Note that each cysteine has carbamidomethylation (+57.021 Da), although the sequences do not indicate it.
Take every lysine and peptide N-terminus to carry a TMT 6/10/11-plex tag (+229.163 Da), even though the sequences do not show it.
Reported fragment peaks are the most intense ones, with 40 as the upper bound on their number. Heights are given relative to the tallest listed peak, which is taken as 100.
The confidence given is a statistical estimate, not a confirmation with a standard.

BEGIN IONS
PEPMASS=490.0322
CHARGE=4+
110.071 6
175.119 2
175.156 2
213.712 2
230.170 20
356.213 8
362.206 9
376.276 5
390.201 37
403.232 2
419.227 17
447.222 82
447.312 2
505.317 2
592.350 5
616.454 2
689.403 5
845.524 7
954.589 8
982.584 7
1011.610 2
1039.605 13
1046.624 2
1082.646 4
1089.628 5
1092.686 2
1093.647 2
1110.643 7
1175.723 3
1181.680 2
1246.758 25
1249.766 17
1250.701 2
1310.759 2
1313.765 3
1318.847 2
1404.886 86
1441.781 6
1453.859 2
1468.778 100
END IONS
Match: GSKGGHGAASPSEK (90%)
Modified residues: only the fixed ones
Monoisotopic mass: 1956.0997 Da
Precursor error: -0.0 ppm
Bonds covered: 9 of 13
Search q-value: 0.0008
Protein match: Cytoskeleton-associated protein 4 (CKAP4, Q07065)
Protein positions: 8-21
Organism: Homo sapiens
Precursor neutral mass: 1956.100 Da
Stretches of unproven order: G1-G5
Peak assignments: 110.071 imm H; 230.170 whole tag; 356.213 b2-H2O; 376.276 y1; 505.317 y2; 592.350 y3; 689.403 y4; 845.524 b5; 954.589 a6; 982.584 b6; 1011.610 a7; 1039.605 b7; 1082.646 a8; 1110.643 b8; 1181.680 b9; 1250.701 b10-H2O

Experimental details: The sample originates from Homo sapiens. Sample conditions: material: esophageal biopsy; multiplexed: Barrett's esophagus, paired adjacent normal and non-Barrett's control biopsies. Digestion was done with trypsin. The spectra were recorded on Q Exactive HF-X. Fragment m/z values are singly charged equivalents where a charge could be assigned, and as recorded otherwise.